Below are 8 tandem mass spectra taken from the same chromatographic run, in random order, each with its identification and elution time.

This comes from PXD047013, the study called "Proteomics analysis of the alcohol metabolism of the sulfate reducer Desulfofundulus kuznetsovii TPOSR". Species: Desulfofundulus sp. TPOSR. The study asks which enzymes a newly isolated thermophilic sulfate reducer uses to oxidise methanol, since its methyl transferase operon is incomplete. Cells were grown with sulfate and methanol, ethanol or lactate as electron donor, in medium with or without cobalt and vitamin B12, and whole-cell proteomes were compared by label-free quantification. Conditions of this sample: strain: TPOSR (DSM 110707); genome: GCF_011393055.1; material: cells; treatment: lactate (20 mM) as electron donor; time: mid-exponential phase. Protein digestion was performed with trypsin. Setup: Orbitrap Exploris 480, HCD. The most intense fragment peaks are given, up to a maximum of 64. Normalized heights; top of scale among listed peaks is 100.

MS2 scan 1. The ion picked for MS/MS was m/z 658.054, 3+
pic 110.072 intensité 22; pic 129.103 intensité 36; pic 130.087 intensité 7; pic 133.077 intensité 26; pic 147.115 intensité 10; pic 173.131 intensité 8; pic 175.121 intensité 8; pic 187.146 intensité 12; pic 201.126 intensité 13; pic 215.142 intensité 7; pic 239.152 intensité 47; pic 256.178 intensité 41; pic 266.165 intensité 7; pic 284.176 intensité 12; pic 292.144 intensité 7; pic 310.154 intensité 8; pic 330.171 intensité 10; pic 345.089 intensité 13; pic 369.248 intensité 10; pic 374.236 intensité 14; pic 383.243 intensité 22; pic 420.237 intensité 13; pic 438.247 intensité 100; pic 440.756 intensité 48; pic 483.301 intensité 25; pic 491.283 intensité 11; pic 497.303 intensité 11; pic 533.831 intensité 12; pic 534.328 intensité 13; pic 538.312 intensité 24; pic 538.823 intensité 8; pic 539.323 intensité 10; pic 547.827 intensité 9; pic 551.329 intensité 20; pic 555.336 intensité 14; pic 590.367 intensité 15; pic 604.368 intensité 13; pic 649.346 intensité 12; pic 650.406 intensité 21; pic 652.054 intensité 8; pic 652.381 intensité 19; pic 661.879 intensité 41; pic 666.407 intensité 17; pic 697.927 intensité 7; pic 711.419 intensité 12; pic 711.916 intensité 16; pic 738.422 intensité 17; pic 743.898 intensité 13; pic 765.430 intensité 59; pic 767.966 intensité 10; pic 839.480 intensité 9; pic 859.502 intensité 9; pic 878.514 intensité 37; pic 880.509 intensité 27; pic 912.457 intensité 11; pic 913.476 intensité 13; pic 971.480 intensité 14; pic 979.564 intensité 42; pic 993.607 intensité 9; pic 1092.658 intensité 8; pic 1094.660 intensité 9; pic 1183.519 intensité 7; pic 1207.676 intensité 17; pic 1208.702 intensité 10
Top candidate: VRPGQKVDITLDVLPGHK 99%
Annotation: [(110.072, "H immonium"), (129.103, "y1-H2O+"), (130.087, "y1-NH3+"), (147.115, "y1+"), (187.146, "internal IT-CO"), (215.142, "internal IT"), (239.152, "b2-NH3+"), (256.178, "b2+"), (266.165, "y2-H2O+"), (284.176, "y2+"), (292.144, "internal PGH"), (374.236, "b7-H2O++"), (383.243, "b7++"), (420.237, "y4-H2O+"), (438.247, "y4+"), (440.756, "b8++"), (497.303, "b9++"), (538.312, "b5+"), (538.823, "b10-H2O++"), (539.323, "b10-H2O++ isotope"), (547.827, "b10++"), (551.329, "y5+"), (604.368, "b11++"), (650.406, "y6+"), (652.054, "precursor-H2O+++"), (652.381, "precursor-NH3+++"), (661.879, "b12++"), (666.407, "b6+"), (711.419, "b13++"), (711.916, "b13++ isotope"), (765.430, "y7+"), (767.966, "b14++"), (878.514, "y8+"), (880.509, "b8+"), (979.564, "y9+"), (993.607, "b9+"), (1092.658, "y10+"), (1094.660, "b10+"), (1207.676, "y11+")]
Recorded at 22.9 min

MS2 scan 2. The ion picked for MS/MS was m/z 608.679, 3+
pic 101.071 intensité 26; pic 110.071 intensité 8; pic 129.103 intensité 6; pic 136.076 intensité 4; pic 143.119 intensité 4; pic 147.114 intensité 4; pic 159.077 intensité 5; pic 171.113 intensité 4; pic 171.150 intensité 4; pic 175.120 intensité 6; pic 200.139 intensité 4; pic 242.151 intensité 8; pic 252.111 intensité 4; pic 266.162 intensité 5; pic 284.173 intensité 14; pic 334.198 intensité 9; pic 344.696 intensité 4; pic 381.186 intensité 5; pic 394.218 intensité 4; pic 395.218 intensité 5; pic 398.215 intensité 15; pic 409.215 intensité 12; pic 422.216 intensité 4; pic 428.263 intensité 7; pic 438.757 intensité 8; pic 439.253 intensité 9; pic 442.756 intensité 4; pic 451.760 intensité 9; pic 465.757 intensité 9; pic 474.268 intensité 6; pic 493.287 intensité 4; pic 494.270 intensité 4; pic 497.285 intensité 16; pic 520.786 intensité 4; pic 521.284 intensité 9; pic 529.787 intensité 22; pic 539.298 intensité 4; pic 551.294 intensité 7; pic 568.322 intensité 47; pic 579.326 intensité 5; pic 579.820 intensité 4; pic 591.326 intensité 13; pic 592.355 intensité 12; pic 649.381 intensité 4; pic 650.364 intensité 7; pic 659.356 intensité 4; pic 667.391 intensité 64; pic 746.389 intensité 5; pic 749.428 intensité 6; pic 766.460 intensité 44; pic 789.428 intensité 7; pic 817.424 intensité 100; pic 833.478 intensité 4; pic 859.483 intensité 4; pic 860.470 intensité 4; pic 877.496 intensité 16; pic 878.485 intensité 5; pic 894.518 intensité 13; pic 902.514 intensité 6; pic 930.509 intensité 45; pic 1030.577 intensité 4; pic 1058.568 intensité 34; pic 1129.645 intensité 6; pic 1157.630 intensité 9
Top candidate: ASLRYPEIQVVAVNHK 99%
Annotation: [(101.071, "Q immonium"), (110.071, "H immonium"), (129.103, "y1-H2O+"), (136.076, "Y immonium"), (143.119, "internal VA-CO"), (147.114, "y1+"), (159.077, "b2+"), (171.113, "internal VA"), (242.151, "internal IQ"), (252.111, "internal NH"), (266.162, "y2-H2O+"), (284.173, "y2+"), (334.198, "y6++"), (344.696, "b6++"), (381.186, "y3-NH3+"), (398.215, "y3+"), (409.215, "b7++"), (422.216, "internal AVNH"), (428.263, "b4+"), (439.253, "y8-NH3++"), (465.757, "b8++"), (497.285, "y4+"), (520.786, "b9-H2O++"), (529.787, "b9++"), (551.294, "y5-NH3+"), (568.322, "y5+"), (579.326, "b10++"), (591.326, "b5+"), (650.364, "y6-NH3+"), (667.391, "y6+"), (749.428, "y7-NH3+"), (766.460, "y7+"), (789.428, "a7+"), (817.424, "b7+"), (833.478, "y14++"), (877.496, "y8-NH3+"), (894.518, "y8+"), (902.514, "a8+"), (930.509, "b8+"), (1030.577, "a9+"), (1058.568, "b9+"), (1129.645, "a10+"), (1157.630, "b10+")]
Recorded at 23.3 min

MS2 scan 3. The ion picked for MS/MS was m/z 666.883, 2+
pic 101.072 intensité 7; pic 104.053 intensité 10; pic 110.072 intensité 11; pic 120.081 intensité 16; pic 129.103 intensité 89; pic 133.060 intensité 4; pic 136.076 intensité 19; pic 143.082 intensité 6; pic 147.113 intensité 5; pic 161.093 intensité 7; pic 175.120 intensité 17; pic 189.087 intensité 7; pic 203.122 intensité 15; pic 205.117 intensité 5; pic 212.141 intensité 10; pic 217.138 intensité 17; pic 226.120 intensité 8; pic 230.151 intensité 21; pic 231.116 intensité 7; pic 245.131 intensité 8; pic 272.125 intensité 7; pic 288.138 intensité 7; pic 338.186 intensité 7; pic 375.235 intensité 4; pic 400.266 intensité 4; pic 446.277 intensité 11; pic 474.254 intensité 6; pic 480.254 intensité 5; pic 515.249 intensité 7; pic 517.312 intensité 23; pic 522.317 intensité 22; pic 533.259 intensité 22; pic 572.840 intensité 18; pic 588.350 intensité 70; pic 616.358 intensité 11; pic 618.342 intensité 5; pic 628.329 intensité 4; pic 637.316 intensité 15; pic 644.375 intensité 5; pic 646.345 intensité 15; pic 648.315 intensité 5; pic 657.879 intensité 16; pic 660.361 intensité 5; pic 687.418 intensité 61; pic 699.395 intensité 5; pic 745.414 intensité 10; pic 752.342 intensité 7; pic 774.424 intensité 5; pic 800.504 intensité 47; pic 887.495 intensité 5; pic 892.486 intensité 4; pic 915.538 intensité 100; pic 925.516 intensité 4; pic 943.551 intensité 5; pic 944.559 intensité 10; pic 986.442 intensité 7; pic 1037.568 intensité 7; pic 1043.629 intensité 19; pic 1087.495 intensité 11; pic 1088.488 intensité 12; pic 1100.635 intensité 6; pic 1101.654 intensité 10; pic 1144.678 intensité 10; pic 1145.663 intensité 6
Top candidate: TSTKDLVAAALSR 99%
Annotation: [(143.082, "internal AA"), (161.093, "a2+"), (175.120, "y1+"), (189.087, "b2+"), (212.141, "internal TK-H2O"), (230.151, "internal TK"), (272.125, "b3-H2O+"), (375.235, "y3+"), (446.277, "y4+"), (515.249, "b5-H2O+"), (517.312, "y5+"), (522.317, "y10++"), (533.259, "b5+"), (572.840, "y11++"), (588.350, "y6+"), (616.358, "y12++"), (628.329, "b6-H2O+"), (646.345, "b6+"), (657.879, "precursor-H2O++"), (687.418, "y7+"), (745.414, "b7+"), (800.504, "y8+"), (887.495, "b9+"), (915.538, "y9+"), (1043.629, "y10+"), (1144.678, "y11+")]
Recorded at 27.8 min

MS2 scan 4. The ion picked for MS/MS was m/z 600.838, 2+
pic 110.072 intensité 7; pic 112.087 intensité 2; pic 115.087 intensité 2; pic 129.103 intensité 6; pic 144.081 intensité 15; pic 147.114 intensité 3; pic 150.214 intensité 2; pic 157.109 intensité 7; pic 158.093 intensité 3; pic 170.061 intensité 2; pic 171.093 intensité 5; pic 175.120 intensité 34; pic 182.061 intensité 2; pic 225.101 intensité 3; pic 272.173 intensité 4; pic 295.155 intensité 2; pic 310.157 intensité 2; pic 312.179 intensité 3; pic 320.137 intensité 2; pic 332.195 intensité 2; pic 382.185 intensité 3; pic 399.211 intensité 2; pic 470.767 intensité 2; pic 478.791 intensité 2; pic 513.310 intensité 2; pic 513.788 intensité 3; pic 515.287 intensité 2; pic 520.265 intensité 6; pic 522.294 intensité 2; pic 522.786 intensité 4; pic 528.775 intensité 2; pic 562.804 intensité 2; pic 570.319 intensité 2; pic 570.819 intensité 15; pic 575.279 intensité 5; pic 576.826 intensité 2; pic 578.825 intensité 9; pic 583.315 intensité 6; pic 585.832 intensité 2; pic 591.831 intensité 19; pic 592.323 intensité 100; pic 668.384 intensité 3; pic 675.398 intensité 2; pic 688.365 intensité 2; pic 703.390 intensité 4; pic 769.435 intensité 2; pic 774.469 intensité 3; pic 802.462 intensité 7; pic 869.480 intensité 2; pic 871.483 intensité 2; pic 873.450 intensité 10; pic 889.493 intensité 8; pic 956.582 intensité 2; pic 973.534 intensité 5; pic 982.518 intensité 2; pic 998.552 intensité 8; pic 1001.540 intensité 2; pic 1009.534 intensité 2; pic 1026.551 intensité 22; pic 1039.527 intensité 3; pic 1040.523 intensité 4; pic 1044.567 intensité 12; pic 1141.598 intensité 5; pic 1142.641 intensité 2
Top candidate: RAGFTAVVSHR 99%
Annotation: [(110.072, "H immonium"), (112.087, "R-NH3 immonium"), (157.109, "y1-H2O+"), (158.093, "y1-NH3+"), (175.120, "y1+"), (225.101, "internal SH"), (295.155, "y2-NH3+"), (312.179, "y2+"), (382.185, "y3-NH3+"), (399.211, "y3+"), (522.786, "y10++"), (591.831, "precursor-H2O++"), (592.323, "precursor-NH3++"), (668.384, "y6+"), (675.398, "a7+"), (703.390, "b7+"), (769.435, "y7+"), (774.469, "a8+"), (802.462, "b8+"), (871.483, "b9-H2O+"), (889.493, "b9+"), (973.534, "y9+"), (998.552, "a10+"), (1009.534, "b10-NH3+"), (1026.551, "b10+"), (1044.567, "y10+")]
Recorded at 12.1 min

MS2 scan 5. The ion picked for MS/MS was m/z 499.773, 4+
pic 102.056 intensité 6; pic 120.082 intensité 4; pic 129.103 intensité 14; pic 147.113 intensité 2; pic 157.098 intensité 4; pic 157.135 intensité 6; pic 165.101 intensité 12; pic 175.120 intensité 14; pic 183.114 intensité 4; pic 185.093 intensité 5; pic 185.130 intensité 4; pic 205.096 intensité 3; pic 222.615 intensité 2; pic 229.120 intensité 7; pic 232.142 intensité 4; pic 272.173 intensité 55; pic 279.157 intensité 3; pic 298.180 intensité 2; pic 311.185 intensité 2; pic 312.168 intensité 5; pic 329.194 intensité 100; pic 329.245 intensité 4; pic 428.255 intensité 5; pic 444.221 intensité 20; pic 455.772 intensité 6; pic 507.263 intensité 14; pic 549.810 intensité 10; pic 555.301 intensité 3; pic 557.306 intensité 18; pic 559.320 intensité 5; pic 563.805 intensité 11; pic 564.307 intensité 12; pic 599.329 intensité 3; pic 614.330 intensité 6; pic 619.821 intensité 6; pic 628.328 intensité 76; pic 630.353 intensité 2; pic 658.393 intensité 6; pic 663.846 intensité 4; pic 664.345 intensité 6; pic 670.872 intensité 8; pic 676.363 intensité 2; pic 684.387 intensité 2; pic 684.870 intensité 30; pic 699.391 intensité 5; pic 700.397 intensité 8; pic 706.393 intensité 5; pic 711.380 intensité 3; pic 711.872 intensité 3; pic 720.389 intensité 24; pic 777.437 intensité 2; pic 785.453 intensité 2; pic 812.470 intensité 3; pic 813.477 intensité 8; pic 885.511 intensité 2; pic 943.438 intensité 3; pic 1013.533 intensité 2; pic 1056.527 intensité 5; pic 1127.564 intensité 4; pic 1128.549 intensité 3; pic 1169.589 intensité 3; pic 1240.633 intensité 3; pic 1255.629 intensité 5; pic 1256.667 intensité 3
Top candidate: KALDWDRQIELALDPGR 99%
Annotation: [(102.056, "E immonium"), (157.135, "internal AL-CO"), (165.101, "y3++"), (175.120, "y1+"), (183.114, "b2-NH3+"), (185.130, "internal AL"), (222.615, "y4++"), (229.120, "internal LD"), (232.142, "y2+"), (279.157, "y5++"), (311.185, "y3-H2O+"), (312.168, "y3-NH3+"), (329.194, "y3+"), (428.255, "b4+"), (444.221, "y4+"), (507.263, "b8++"), (557.306, "y5+"), (563.805, "b9++"), (564.307, "b9++ isotope"), (614.330, "b5+"), (628.328, "b10++"), (676.363, "b11-NH3++"), (684.870, "b11++"), (711.380, "b12-H2O++"), (711.872, "b12-NH3++"), (720.389, "b12++")]
Recorded at 34.6 min

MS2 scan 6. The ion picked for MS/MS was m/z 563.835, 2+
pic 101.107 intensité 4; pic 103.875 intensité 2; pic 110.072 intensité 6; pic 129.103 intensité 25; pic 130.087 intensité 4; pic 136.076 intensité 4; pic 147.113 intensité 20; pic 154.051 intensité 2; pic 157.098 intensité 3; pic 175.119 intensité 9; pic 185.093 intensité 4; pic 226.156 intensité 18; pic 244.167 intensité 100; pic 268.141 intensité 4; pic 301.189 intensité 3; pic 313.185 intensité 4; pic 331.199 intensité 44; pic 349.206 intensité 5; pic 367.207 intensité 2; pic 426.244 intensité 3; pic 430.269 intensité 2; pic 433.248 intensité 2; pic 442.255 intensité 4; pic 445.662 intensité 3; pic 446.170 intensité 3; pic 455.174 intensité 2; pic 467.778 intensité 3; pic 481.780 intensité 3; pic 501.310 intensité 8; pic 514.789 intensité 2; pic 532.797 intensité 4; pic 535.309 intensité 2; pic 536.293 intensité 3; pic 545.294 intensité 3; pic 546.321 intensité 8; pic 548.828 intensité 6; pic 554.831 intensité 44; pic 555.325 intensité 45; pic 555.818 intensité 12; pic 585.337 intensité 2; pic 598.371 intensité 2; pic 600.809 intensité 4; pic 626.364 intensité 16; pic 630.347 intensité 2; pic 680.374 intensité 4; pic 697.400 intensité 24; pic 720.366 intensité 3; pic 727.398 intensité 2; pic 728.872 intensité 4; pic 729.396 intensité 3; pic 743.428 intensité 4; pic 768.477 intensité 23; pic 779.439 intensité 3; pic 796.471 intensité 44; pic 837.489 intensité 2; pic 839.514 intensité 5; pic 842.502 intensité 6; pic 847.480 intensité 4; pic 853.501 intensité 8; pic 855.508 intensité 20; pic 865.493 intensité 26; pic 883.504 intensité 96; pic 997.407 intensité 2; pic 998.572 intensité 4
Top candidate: QRVLEAVSPK 99%
Annotation: [(101.107, "K immonium"), (129.103, "y1-H2O+"), (130.087, "y1-NH3+"), (147.113, "y1+"), (157.098, "internal SP-CO"), (185.093, "internal SP"), (226.156, "y2-H2O+"), (244.167, "y2+"), (268.141, "b2-NH3+"), (313.185, "y3-H2O+"), (331.199, "y3+"), (349.206, "b6++"), (367.207, "b3-NH3+"), (430.269, "y4+"), (433.248, "b8-H2O++"), (442.255, "b8++"), (481.780, "b9-H2O++"), (501.310, "y5+"), (554.831, "precursor-H2O++"), (555.325, "precursor-NH3++"), (598.371, "a5+"), (626.364, "b5+"), (630.347, "y6+"), (680.374, "b6-NH3+"), (697.400, "b6+"), (743.428, "y7+"), (768.477, "a7+"), (779.439, "b7-NH3+"), (796.471, "b7+"), (842.502, "y8+"), (855.508, "a8+"), (865.493, "b8-H2O+"), (883.504, "b8+")]
Recorded at 13.4 min

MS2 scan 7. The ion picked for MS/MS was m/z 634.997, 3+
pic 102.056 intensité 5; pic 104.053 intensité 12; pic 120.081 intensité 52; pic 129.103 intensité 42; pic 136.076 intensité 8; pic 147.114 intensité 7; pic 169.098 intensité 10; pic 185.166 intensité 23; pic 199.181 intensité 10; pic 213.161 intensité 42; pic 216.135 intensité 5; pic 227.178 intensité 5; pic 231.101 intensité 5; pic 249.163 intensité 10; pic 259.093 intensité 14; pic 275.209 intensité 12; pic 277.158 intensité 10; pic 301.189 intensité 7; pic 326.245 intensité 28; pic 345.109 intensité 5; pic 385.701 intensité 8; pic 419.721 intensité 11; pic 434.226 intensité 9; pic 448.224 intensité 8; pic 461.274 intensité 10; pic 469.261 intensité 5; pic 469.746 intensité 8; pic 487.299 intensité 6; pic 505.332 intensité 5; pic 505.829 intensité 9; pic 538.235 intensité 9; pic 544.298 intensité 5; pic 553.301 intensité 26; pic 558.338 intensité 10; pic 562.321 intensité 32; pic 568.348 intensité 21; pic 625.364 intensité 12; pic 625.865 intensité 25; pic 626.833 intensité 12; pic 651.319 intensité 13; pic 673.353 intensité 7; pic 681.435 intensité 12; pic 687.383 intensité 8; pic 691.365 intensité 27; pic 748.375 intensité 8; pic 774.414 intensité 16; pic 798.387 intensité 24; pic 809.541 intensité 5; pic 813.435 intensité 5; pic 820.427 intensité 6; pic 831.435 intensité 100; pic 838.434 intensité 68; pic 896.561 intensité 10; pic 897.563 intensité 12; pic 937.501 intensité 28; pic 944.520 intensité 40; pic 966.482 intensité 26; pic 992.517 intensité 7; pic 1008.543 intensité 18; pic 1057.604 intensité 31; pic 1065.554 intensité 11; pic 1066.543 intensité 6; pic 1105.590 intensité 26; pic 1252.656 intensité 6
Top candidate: MDKYIFPAVFETGEKK 99%
Annotation: [(102.056, "E immonium"), (104.053, "M immonium"), (120.081, "F immonium"), (129.103, "y1-H2O+"), (136.076, "Y immonium"), (147.114, "y1+"), (169.098, "internal PA"), (275.209, "y2+"), (419.721, "y7++"), (448.224, "b7++"), (461.274, "y4+"), (469.261, "y8++"), (538.235, "b4+"), (553.301, "y10++"), (562.321, "y5+"), (626.833, "y11++"), (651.319, "b5+"), (673.353, "y6-H2O+"), (691.365, "y6+"), (798.387, "b6+"), (820.427, "y7-H2O+"), (838.434, "y7+"), (937.501, "y8+"), (966.482, "b8+"), (1008.543, "y9+"), (1065.554, "b9+"), (1105.590, "y10+"), (1252.656, "y11+")]
Another precursor seems to contribute: LVLLGSEAAAVAR, 2+, precursor 635.38. Ions: b2+ 213.161, b3+ 326.245, y5+ 487.299, y6+ 558.338, y7+ 687.383, y8+ 774.414, y9+ 831.435, y10+ 944.520, y11+ 1057.604
Recorded at 30.1 min

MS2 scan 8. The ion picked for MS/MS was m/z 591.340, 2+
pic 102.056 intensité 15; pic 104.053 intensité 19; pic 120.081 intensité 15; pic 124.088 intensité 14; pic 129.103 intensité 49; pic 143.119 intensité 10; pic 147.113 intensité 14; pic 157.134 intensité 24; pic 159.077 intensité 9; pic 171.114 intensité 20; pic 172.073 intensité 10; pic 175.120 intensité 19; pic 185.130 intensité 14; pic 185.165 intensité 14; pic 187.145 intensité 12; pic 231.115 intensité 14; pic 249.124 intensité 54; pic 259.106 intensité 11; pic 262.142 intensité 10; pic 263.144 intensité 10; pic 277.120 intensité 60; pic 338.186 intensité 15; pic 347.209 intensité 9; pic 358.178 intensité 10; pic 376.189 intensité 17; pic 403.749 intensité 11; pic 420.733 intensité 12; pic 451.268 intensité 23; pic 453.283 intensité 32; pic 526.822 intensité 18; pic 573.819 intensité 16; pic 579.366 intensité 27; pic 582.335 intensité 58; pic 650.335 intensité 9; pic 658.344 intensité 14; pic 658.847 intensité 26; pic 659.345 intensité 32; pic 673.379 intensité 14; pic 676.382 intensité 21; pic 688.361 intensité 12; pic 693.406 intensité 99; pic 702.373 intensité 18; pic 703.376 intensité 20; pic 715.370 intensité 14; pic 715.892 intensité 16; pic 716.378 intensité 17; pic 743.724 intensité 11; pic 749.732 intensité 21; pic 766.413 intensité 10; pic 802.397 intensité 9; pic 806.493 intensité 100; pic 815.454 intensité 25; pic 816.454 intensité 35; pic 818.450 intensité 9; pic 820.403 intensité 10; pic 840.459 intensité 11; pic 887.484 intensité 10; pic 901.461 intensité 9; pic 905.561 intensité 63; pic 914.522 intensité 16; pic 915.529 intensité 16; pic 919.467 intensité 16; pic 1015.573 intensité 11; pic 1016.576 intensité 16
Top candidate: EFVINKLYR 99%
Annotation: [(102.056, "a1+"), (120.081, "F immonium"), (175.120, "y1+"), (249.124, "a2+"), (259.106, "b2-H2O+"), (277.120, "b2+"), (338.186, "y2+"), (347.209, "y5++"), (358.178, "b3-H2O+"), (376.189, "b3+"), (403.749, "y6++"), (451.268, "y3+"), (453.283, "y7++"), (526.822, "y8++"), (579.366, "y4+"), (582.335, "precursor-H2O++"), (676.382, "y5-NH3+"), (693.406, "y5+"), (806.493, "y6+"), (905.561, "y7+")]
Another precursor seems to contribute: IGTGEKELTLGNETVLFRHDK, 4+, precursor 590.07. Ions: y1+ 147.113, b2+ 171.114, y2+ 262.142, y5+ 702.373, b7+ 715.370, y6+ 815.454, y7+ 914.522, y8+ 1015.573
Recorded at 25.2 min